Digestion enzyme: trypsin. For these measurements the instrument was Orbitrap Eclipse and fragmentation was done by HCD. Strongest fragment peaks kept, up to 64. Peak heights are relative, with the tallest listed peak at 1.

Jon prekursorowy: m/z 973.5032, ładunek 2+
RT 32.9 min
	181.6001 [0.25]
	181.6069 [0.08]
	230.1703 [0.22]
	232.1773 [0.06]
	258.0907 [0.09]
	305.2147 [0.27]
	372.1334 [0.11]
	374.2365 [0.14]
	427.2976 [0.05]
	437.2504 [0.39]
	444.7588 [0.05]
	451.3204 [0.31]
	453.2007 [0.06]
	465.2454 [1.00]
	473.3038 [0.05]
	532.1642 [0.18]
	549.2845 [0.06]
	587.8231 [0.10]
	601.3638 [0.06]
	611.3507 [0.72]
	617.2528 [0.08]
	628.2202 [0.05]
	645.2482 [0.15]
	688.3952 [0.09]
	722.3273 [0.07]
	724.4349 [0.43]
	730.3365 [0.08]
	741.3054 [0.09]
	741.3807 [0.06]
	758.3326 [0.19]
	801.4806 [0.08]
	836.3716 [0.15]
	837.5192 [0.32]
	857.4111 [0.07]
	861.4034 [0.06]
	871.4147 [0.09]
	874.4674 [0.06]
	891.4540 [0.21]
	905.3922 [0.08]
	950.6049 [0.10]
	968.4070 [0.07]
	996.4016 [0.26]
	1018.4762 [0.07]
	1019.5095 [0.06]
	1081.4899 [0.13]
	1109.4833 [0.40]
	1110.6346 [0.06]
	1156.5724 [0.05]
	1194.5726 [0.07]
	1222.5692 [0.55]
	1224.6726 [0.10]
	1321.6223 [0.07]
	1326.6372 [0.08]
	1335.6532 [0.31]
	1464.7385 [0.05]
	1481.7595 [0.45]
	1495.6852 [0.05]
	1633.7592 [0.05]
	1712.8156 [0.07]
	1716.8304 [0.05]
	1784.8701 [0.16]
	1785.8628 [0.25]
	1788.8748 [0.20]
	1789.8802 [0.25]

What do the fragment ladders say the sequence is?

The precursor, m/z 973.5032 with charge state 2+, has neutral mass 1944.992 Da.

In the y series, reading runs from the C-terminus and begins at water plus a proton (19.018):
y1 451.3204: +432.3026 = K(+304.21)
y2 611.3507: +160.0303 = C(+57.02)
y3 724.4349: +113.0842 = L/I
y4 837.5192: +113.0843 = L/I
y5 950.6049: +113.0857 = L/I
y6 1110.6346: +160.0297 = C(+57.02)
y7 1224.6726: +114.0380 = N
y9 1481.7595: +257.0869 = a gap that could be C(+57.02) + P, or E + Q
Gap from the last y ion to MH+: 464.24 = C(+57.02) with the terminal +304.21

Beginning at a proton (1.007), read the b ions from the N-terminus:
b1 465.2454: +464.2381 = C(+57.02) with the terminal +304.21
b3 722.3273: +257.0819 = a gap that could be C(+57.02) + P, or E + Q
b4 836.3716: +114.0443 = N
b5 996.4016: +160.0300 = C(+57.02)
b6 1109.4833: +113.0817 = L/I
b7 1222.5692: +113.0859 = L/I
b8 1335.6532: +113.0840 = L/I
b9 1495.6852: +160.0320 = C(+57.02)
Gap from the last b ion to MH+ - H2O: 432.30 = K(+304.21)

Sequence with mass gaps: (tmtpro)-C(cam)[257.0819 Da]NC(cam)LLLC(cam)K(tmtpro). Each L may be isoleucine.

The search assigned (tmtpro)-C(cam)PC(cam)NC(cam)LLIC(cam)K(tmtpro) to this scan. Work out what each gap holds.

Gap 257.0819 -> PC(cam) (257.083)
The peptide's calculated mass is 1944.990 Da.

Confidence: 99%
Interpreted peaks:
- y1, 451.3204
- y2, 611.3507
- y3, 724.4349
- y4, 837.5192
- y5, 950.6049
- y6, 1110.6346
- y7, 1224.6726
- y9, 1481.7595
- y9 2+, 741.3807
- b1, 465.2454
- b3, 722.3273
- b4, 836.3716
- b5, 996.4016
- b6, 1109.4833
- b7, 1222.5692
- b8, 1335.6532
- b9, 1495.6852
- y9-NH3, 1464.7385
- a1, 437.2504
- a5, 968.4070
- a6, 1081.4899
- a7, 1194.5726
- int. PC(cam), 258.0907
- int. PC(cam)N, 372.1334
- int. PC(cam)NC(cam), 532.1642
- int. PC(cam)NC(cam)L, 645.2482
- int. PC(cam)NC(cam)LL, 758.3326
- intact tag, 305.2147